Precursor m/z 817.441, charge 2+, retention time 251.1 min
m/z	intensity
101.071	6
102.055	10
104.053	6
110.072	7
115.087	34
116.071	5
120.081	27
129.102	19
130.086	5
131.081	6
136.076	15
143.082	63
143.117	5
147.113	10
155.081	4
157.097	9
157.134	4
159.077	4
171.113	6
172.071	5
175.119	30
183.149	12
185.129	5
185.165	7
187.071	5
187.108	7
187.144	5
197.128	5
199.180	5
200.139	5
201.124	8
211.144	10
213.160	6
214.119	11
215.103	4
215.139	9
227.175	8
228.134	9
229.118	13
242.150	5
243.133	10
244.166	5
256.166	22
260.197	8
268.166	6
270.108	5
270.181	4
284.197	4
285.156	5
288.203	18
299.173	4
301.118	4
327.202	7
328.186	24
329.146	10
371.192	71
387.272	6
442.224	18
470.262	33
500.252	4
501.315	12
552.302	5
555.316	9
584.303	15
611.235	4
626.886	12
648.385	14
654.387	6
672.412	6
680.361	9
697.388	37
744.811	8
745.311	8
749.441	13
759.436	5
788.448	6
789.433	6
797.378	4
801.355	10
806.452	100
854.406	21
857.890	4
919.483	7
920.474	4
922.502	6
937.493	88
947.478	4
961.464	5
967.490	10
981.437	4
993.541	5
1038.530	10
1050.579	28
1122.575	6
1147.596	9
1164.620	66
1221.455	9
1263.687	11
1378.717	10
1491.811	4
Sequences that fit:
  [Carbamyl]-VLDVNLMGTFNVIR (99%)
Modifications: carbamylation on the N-terminus; Formula: C72H120N20O21S; Bond coverage: 12 of 13; Source protein: 3-hydroxyacyl-CoA dehydrogenase type-2 (HSD17B10, Q99714)
Peak identities: 104.053 -> imm M | 115.087 -> a1 | 120.081 -> imm F | 131.081 -> internal-GT-CO | 143.082 -> b1 | 159.077 -> internal-GT | 175.119 -> y1 | 185.165 -> internal-VI-CO | 187.108 -> internal-DV-CO | 200.139 -> internal-NL-CO | 201.124 -> internal-LD-CO | 213.160 -> internal-VI | 214.119 -> internal-VN | 215.103 -> internal-DV | 228.134 -> internal-NL | 229.118 -> internal-LD | 256.166 -> b2 | 288.203 -> y2 | 327.202 -> internal-VNL | 328.186 -> internal-LDV | 329.146 -> internal-DVN | 371.192 -> b3 | 387.272 -> y3 | 470.262 -> b4 | 501.315 -> y4 | 584.303 -> b5 | 648.385 -> y5 | 680.361 -> b6-NH3 | 697.388 -> b6 | 788.448 -> y7-H2O | 789.433 -> y7-NH3 | 806.452 -> y7 | 919.483 -> y8-H2O | 920.474 -> y8-NH3 | 937.493 -> y8 | 1050.579 -> y9 | 1147.596 -> y10-NH3 | 1164.620 -> y10 | 1263.687 -> y11 | 1378.717 -> y12 | 1491.811 -> y13

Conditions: The sample was sourced from Homo sapiens. Recorded for this sample: material: cell line; strain: SNU119. Protease for the digest: trypsin. The method of fragmentation was HCD.